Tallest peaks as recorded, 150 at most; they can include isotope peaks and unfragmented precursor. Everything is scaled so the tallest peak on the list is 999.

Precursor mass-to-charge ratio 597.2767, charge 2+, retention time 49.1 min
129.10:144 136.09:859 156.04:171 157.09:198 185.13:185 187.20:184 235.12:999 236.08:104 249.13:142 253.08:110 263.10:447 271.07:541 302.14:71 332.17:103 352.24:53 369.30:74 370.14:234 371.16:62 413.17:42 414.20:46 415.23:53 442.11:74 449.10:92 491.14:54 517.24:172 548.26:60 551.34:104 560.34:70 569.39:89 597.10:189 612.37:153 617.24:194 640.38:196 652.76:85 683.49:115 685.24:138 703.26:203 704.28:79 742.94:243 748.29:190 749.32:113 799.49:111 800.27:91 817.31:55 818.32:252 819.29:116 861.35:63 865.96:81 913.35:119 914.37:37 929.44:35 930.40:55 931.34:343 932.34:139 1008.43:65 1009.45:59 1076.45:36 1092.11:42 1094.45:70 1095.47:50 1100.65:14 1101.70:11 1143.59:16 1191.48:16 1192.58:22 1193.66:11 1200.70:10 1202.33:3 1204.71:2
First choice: VYLDGEFVN[Deamidated]H
Reliability: 98%
PTMs: deamidation on N9 | Chemical formula: C55H76N12O18 | Precursor mass error: -1.0 ppm | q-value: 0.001 | Residues the ladder does not order: none
Assigned peaks: 235.12 is a2, 136.09 is imm Y, 271.07 is y2, 263.10 is b2, 931.34 is y8, 818.32 is y7, 370.14 is y3, 703.26 is y6, 517.24 is y4, 156.04 is y1, 932.34 is y8 M+1, 685.24 is y6-H2O, 913.35 is y8-H2O, 819.29 is y7 M+1, 253.08 is y2-H2O, 704.28 is y6 M+1, 1094.45 is y9, 371.16 is y3 M+1, 548.26 is b5, 491.14 is b4, 1095.47 is y9 M+1, 1076.45 is y9-H2O

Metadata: For digestion, trypsin was used. The mass spectrometer used was Orbitrap Fusion, with HCD as the fragmentation method. Low-resolution MS/MS; allow 0.5 m/z on fragment masses.